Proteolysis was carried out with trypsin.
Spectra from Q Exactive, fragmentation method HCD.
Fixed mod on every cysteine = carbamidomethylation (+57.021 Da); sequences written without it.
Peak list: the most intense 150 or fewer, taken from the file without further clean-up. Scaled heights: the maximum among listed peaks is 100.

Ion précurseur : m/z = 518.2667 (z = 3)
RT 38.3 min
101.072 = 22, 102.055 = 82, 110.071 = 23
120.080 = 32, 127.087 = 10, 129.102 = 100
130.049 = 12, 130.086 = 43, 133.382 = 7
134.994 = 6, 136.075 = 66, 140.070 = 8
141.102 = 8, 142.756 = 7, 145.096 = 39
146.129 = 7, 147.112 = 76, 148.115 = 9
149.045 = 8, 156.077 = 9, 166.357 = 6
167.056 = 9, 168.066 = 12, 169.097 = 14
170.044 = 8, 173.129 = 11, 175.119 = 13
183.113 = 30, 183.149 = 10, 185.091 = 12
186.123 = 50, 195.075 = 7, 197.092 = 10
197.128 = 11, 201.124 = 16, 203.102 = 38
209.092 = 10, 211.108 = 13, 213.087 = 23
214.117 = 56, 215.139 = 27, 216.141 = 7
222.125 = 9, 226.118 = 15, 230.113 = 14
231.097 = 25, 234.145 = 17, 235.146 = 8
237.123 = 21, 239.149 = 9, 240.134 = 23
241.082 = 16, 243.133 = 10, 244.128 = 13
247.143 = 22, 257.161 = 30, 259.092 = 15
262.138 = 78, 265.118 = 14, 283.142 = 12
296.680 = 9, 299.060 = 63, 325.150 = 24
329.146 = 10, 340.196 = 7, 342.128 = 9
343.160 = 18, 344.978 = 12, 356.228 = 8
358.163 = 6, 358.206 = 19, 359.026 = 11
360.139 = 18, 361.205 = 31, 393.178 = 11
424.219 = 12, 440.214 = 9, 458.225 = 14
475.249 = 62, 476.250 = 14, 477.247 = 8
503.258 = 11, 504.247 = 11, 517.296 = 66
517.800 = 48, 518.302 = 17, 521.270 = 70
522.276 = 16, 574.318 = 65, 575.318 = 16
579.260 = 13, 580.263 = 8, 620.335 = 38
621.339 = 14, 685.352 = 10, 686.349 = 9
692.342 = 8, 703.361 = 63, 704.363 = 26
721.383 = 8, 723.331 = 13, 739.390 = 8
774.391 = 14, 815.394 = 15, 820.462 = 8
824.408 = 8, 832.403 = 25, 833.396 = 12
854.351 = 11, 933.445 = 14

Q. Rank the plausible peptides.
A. KQTYVTEEVNVDK (confident, 99%)

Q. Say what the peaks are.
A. imm Q at 101.072 | imm E at 102.055 | b2-H2O²⁺ at 120.080 | y1-H2O at 129.102 | y1-NH3 at 130.086 | imm Y at 136.075 | y1 at 147.112 | y1+i at 148.115 | internal-VT-CO at 173.129 | internal-VT-H2O at 183.113 | internal-VN-CO at 186.123 | internal-VT at 201.124 | internal-TE-CO at 203.102 | internal-TE-H2O at 213.087 | internal-VN at 214.117 | internal-QT at 230.113 | internal-TE at 231.097 | internal-TY-CO at 237.123 | b2-H2O at 239.149 | b2-NH3 at 240.134 | internal-EE-H2O at 241.082 | y2-H2O at 244.128 | b2 at 257.161 | internal-EE at 259.092 | y2 at 262.138 | internal-TY at 265.118 | internal-EVN-H2O at 325.150 | internal-NVD at 329.146 | b3-H2O at 340.196 | internal-TEE-H2O at 342.128 | internal-EVN at 343.160 | b3 at 358.206 | internal-TEE at 360.139 | y3 at 361.205 | internal-QTY at 393.178 | y4-NH3 at 458.225 | y4 at 475.249 | y4+i at 476.250 | b4-H2O at 503.258 | b4-NH3 at 504.247 | b4 at 521.270 | b4+i at 522.276 | y5 at 574.318 | y5+i at 575.318 | b5 at 620.335 | b5+i at 621.339 | y6-H2O at 685.352 | y6-H2O+i at 686.349 | y6 at 703.361 | y6+i at 704.363 | b6 at 721.383 | y7 at 832.403 | b7-NH3 at 833.396 | y8 at 933.445

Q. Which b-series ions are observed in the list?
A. b2, b3, b4, b5 and b6.